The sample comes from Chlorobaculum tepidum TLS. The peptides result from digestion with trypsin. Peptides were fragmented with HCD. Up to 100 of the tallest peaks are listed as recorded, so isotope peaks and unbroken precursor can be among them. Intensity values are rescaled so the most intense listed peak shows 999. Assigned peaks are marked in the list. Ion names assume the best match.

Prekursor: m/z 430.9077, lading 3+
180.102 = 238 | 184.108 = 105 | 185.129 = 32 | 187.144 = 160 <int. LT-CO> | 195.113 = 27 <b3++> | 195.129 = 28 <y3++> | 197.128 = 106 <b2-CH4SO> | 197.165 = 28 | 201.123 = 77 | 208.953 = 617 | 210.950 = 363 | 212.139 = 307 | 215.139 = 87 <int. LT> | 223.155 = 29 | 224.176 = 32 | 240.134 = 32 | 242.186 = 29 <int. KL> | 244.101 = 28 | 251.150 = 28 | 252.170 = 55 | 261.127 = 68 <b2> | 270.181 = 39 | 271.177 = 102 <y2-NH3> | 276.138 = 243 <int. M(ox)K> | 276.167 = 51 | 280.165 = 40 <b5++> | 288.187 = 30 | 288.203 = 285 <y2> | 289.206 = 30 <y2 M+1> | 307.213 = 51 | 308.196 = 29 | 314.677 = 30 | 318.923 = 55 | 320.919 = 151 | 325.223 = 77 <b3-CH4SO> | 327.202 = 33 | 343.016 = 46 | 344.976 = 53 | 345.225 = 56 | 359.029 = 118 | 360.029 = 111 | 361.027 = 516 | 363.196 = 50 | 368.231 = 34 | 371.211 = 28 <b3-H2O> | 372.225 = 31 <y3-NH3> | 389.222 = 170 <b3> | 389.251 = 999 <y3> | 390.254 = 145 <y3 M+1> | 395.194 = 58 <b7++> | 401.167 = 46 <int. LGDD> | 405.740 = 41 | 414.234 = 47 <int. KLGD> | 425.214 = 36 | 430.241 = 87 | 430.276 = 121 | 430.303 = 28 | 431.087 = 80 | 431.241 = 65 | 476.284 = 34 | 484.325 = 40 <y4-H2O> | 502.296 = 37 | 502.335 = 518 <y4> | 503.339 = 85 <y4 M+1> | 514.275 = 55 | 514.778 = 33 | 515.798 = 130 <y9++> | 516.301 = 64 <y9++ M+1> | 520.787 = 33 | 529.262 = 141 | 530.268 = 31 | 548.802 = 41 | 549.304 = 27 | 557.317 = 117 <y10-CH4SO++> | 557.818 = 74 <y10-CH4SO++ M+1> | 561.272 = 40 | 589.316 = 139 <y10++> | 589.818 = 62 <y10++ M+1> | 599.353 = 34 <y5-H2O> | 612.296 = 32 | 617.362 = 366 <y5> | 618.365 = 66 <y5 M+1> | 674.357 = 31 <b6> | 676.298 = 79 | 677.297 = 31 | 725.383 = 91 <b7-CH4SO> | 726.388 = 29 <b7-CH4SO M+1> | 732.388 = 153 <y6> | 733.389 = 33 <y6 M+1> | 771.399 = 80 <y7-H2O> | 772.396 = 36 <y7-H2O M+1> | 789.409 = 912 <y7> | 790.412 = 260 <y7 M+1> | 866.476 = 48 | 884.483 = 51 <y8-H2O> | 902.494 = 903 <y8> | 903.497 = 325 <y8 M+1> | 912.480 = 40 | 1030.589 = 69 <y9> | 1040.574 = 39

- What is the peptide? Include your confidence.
  IM(ox)KLGDDLTIR - 99%

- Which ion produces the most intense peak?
  At m/z 389.251: y3, corresponding to the last 3 residues (TIR), charge 1+.